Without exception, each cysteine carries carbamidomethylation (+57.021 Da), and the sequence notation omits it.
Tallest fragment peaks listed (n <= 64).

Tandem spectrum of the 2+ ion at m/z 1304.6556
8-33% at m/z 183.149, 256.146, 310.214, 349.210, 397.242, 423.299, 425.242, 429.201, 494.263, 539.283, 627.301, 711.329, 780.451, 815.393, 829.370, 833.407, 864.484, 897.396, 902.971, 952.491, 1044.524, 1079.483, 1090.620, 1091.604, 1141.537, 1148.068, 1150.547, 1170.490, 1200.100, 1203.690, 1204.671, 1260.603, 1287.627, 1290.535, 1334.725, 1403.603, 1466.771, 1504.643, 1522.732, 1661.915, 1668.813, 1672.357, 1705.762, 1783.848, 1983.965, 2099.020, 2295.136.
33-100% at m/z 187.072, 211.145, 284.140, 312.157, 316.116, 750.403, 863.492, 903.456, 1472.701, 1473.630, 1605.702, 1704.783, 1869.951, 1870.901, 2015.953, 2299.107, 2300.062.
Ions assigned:
m/z 349.210: y3
m/z 750.403: y7
m/z 863.492: y8
m/z 1091.604: y10
m/z 1204.671: y11
m/z 1466.771: y13
m/z 1668.813: y15
m/z 1783.848: y16
m/z 1870.901: y17
m/z 1983.965: y18
m/z 2099.020: y19
m/z 2295.136: y21
m/z 1148.068: y21^2+
m/z 310.214: IPV internal
m/z 312.157: PVD internal
m/z 425.242: IPVD internal
m/z 627.301: PVDISD internal
ID: ISIPVDISDSDMMLN[Deamidated]IINSSITTK - uncertain

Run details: This sample is of Homo sapiens origin. Sample conditions: strain: HEK293T; material: cells; genotype: overexpression of Flag-tagged human RIPK1; treatment: anti-Flag pull-down of Flag-RIPK1; extract: anti-Flag immunoprecipitate, in-gel tryptic digest. The digesting enzyme was trypsin. MS2 spectra: HCD, acquired on Orbitrap Fusion.